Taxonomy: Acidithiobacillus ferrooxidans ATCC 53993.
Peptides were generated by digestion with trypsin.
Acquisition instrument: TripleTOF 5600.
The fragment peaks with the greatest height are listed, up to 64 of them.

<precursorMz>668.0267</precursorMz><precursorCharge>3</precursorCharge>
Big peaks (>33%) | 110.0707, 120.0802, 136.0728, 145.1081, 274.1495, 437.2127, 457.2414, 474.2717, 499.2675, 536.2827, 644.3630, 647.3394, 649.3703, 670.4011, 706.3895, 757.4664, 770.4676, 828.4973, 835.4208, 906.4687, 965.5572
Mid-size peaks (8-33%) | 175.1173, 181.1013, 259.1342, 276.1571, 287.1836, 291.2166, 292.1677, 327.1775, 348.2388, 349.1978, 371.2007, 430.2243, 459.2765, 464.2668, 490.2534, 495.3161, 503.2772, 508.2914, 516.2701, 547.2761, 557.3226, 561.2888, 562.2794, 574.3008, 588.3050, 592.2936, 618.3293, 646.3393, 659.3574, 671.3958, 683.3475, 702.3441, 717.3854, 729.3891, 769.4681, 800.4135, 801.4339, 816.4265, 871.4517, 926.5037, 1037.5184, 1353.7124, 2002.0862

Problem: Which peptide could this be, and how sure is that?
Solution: [iTRAQ4plex]-EYVIGEAMHALGIPTTR
Reliability: 99%

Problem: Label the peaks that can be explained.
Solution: y7 = 757.4664, b3 = 536.2827, y8 = 828.4973, immonium H = 110.0707, b6 = 835.4208, b2 = 437.2127, b7 = 906.4687, immonium Y = 136.0728, y6 = 644.3630, b4 = 649.3703, y4-NH3 = 457.2414, y4 = 474.2717, y9 = 965.5572, b1 = 274.1495, tag ion = 145.1081, b5 = 706.3895, a3 = 508.2914, y1 = 175.1173, b8 = 1037.5184, y13 = 1353.7124

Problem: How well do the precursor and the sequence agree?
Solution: The calculated m/z equals 668.0231; accordingly, the error equals +5.4 ppm.

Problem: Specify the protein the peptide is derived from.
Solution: Protein nucleotidyltransferase YdiU (ydiU, A0A2W1K6Q3), residues 135 to 151.

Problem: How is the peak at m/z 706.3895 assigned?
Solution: That's b5 at m/z 706.3895, in other words the first 5 residues (EYVIG), charge 1+.

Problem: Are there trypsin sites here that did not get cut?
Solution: Count: 0.